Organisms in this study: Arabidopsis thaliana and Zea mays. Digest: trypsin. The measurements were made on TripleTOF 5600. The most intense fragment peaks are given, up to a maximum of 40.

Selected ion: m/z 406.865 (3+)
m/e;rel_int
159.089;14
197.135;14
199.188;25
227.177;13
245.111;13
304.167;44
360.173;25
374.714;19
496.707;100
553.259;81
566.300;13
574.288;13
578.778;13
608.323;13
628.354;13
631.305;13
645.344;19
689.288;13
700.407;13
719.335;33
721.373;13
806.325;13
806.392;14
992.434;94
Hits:
  LLDASHYDER (near certain)
Mods: none | Calculated mass: 1217.5677 Da | Bond coverage: 5 of 9 | Precursor neutral mass: 1217.573 Da | Order taken from the database: D3-A4, H6-D8, E9-R10
Fragment matches:
* 199.188 = a2
* 227.177 = b2
* 304.167 = y2
* 360.173 = y5^2+
* 496.707 = y8^2+
* 553.259 = y9^2+
* 719.335 = y5
* 806.325 = y6
* 992.434 = y8